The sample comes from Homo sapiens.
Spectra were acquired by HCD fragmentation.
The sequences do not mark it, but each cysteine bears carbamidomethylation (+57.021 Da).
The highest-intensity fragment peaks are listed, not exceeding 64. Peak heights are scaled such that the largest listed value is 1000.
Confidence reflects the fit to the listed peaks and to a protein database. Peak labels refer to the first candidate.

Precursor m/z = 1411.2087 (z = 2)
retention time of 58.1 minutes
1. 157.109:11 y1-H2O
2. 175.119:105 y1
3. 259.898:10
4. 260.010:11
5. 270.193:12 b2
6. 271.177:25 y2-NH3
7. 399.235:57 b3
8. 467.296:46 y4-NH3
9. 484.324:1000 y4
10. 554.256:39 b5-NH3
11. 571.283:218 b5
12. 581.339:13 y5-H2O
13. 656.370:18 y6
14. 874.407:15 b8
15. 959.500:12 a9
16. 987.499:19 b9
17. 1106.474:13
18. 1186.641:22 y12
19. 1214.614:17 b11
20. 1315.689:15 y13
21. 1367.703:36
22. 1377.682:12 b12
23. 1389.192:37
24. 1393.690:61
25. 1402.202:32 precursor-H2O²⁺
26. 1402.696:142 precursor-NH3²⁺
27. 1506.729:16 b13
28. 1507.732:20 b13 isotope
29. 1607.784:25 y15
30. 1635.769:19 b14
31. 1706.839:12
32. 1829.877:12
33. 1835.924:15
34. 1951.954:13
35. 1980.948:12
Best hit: RLEGDMATIQVYEETSGVSVGDPVLR
Assignment confidence: 0.99
PTMs: none | Molecular formula: C120H197N33O43S | Error: +2.3 ppm | From protein: V-type proton ATPase catalytic subunit A (ATP6V1A, P38606) | Species: Homo sapiens | Neutral mass: 2820.403 Da